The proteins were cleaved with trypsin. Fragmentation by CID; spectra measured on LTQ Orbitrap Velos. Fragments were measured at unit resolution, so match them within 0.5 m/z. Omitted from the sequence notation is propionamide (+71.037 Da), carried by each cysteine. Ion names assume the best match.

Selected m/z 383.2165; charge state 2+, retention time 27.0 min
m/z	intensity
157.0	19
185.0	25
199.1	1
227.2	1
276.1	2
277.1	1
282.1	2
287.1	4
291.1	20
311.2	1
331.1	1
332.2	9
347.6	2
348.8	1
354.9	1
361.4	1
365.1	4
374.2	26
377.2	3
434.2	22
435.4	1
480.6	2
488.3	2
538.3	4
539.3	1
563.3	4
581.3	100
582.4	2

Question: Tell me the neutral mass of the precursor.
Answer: Computed: 764.418 Da. Method: (m/z − 1.00728) × 2.

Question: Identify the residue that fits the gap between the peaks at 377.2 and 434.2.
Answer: That is a gap of 57.0, so it matches glycine (G) (residue mass 57.0).

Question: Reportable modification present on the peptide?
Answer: Nope.

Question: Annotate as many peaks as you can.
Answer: 157.0 [y1-H2O or a2]; 185.0 [b2]; 291.1 [y5^2]; 332.2 [b3]; 374.2 [prec-H2O^2]; 377.2 [y3]; 434.2 [y4]; 435.4 [y4 M+1]; 581.3 [y5]; 582.4 [y5 M+1]

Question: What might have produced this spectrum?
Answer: ALFGTTR - 99%

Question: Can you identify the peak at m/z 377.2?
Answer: Ion: y3. m/z: 377.2. Corresponds to the last 3 residues (TTR), charge 1+.

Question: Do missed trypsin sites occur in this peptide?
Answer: Zero missed sites.

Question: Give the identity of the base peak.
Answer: m/z 581.3 is labelled y5, which refers to the last 5 residues (FGTTR), charge 1+.